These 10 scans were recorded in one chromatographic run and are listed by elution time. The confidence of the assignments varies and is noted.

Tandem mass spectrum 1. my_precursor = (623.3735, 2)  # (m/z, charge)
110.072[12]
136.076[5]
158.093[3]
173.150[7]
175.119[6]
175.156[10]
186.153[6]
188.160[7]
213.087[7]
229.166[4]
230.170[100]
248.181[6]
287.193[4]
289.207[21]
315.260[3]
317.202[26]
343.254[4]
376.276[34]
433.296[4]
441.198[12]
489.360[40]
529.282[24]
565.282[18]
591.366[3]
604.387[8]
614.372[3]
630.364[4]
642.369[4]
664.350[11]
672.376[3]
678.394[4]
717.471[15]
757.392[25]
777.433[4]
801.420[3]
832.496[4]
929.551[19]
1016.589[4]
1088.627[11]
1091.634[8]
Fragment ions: 213.087 -> PD internal, 230.170 -> tag ion, 289.207 -> a1, 317.202 -> b1, 376.276 -> y1, 441.198 -> PDLD internal, 489.360 -> y2, 529.282 -> b3, 604.387 -> y3, 614.372 -> p-H2O(2+), 642.369 -> b4, 717.471 -> y4, 757.392 -> b5, 832.496 -> y5, 929.551 -> y6
Rank 1: [TMT6plex]-SPDLDLK[TMT6plex]
Est. probability: 50%
Next best: [TMT6plex]-SPDLDIK[TMT6plex], probability 50%
Leucine and isoleucine cannot be told apart here.

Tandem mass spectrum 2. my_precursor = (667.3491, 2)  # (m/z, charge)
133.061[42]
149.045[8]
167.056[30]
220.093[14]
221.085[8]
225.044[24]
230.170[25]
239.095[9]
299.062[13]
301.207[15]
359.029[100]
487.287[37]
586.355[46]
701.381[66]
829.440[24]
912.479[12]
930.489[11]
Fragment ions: 133.061 -> y1, 220.093 -> y2, 230.170 -> tag ion, 301.207 -> b1, 487.287 -> b2, 586.355 -> b3, 701.381 -> b4, 829.440 -> b5, 912.479 -> b6-H2O, 930.489 -> b6
Rank 1: [TMT6plex]-AWVDQTIASN
Est. probability: 99%
Next best: n/a
Mass error: -3.0 ppm
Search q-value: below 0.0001

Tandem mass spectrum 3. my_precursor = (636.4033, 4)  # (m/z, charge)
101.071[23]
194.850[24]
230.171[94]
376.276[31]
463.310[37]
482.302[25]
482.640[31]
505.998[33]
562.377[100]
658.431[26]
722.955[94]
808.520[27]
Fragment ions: 101.071 -> immonium Q, 230.171 -> tag ion, 376.276 -> y1, 463.310 -> y2, 482.302 -> b6(3+), 482.640 -> b6(3+) iso1, 562.377 -> y3, 658.431 -> b5(2+), 722.955 -> b6(2+)
Rank 1: [TMT6plex]-K[TMT6plex]K[TMT6plex]ELEEVVQPIVSK[TMT6plex]
Est. probability: 90%
Next best: n/a
Mass error: -3.0 ppm
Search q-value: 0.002

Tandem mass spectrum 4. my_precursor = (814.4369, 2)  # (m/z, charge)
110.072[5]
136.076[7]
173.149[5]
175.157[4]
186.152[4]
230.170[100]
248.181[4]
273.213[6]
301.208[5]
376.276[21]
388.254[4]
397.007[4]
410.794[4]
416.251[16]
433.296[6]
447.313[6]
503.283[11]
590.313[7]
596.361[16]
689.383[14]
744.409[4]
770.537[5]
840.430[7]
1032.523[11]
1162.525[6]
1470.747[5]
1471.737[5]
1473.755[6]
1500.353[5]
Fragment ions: 136.076 -> immonium Y, 230.170 -> tag ion, 376.276 -> y1, 388.254 -> a1, 416.251 -> b1, 433.296 -> y2, 503.283 -> b2, 590.313 -> b3, 596.361 -> y3, 689.383 -> b4, 840.430 -> y5, 1032.523 -> b7
Rank 1: [TMT6plex]-WSSVVEDYGK[TMT6plex]
Est. probability: 99%
Next best: n/a
Mass error: -4.1 ppm
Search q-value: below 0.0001

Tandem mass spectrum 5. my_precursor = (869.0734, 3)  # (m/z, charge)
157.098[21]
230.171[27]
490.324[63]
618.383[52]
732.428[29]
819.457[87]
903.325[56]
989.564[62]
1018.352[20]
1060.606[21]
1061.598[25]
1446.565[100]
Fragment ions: 230.171 -> tag ion, 490.324 -> b2, 618.383 -> b3, 732.428 -> b4, 819.457 -> b5, 903.325 -> y6, 989.564 -> b7, 1018.352 -> y7, 1060.606 -> b8, 1446.565 -> y11
Rank 1: [TMT6plex]-FLQNSLGAVPSPFDC[Carbamidomethyl]YMC[Carbamidomethyl]NR
Est. probability: 90%
Next best: n/a
Mass error: -5.5 ppm
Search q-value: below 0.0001

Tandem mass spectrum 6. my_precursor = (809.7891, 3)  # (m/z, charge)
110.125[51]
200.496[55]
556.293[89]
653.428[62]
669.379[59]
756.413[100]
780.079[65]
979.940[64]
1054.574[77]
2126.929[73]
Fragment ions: 556.293 -> b3, 669.379 -> b4, 756.413 -> b5, 1054.574 -> b8
Rank 1: [TMT6plex]-NPDISIGQVITGYTSYIK[TMT6plex]
Est. probability: 60%
Next best: n/a

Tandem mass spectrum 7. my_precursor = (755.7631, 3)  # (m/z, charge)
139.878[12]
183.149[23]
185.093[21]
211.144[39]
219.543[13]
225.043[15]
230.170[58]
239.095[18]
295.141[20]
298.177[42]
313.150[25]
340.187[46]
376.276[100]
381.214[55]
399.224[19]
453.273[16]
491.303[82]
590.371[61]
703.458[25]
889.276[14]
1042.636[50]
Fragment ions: 183.149 -> LP-CO internal, 185.093 -> b2, 211.144 -> LP internal, 230.170 -> tag ion, 295.141 -> TNP-H2O internal, 298.177 -> b3, 313.150 -> TNP internal, 340.187 -> PLE internal, 376.276 -> y1, 381.214 -> b4-H2O, 399.224 -> b4, 453.273 -> LPLE internal, 491.303 -> y2, 590.371 -> y3, 703.458 -> y4, 1042.636 -> y7
Rank 1: [Acetyl]-AAITATNPSQLLPLELVDK[TMT6plex]
Est. probability: 90%
Next best: n/a
Mass error: -6.9 ppm
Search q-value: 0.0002

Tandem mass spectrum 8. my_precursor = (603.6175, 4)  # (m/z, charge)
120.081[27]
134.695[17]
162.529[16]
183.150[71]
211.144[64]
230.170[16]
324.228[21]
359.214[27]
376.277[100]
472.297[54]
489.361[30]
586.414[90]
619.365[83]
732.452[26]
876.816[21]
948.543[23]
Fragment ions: 120.081 -> immonium F, 183.150 -> PI-CO internal, 211.144 -> PI internal, 230.170 -> tag ion, 324.228 -> PIL internal, 359.214 -> b1, 376.277 -> y1, 472.297 -> b2, 489.361 -> y2, 586.414 -> y3, 619.365 -> b3, 732.452 -> b4
Rank 1: [TMT6plex]-EIFLSQPILLELEAPLK[TMT6plex]
Est. probability: 90%
Next best: n/a
Mass error: -3.5 ppm
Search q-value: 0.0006

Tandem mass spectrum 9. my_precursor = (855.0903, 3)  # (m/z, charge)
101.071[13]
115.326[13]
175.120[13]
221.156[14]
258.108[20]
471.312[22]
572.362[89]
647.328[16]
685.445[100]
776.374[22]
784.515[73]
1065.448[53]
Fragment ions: 101.071 -> immonium Q, 175.120 -> y1, 258.108 -> QE internal, 471.312 -> b2, 572.362 -> b3, 647.328 -> y5, 685.445 -> b4, 776.374 -> y6, 784.515 -> b5, 1065.448 -> y8
Rank 1: [TMT6plex]-LQTIVQEAADSLC[Carbamidomethyl]EELQAC[Carbamidomethyl]R
Est. probability: 90%
Next best: n/a
Mass error: -5.1 ppm
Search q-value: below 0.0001

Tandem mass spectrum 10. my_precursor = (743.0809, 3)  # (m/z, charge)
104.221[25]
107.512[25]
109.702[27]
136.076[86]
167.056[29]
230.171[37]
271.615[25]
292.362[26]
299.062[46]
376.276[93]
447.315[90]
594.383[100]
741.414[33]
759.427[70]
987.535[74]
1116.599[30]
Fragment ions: 136.076 -> immonium Y, 230.171 -> tag ion, 376.276 -> y1, 447.315 -> y2, 594.383 -> y3, 741.414 -> b4-H2O, 759.427 -> b4, 987.535 -> b6
Rank 1: [TMT6plex]-LWETIDQLYLEFAK[TMT6plex]
Est. probability: 90%
Next best: n/a
Mass error: -6.0 ppm
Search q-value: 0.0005

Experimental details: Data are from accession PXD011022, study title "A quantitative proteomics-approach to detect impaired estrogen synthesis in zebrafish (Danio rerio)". In terms of species, the sample is from Danio rerio. Recorded for this sample: material: testis; time: 21 days exposure. Digested with trypsin. MS used: Q Exactive.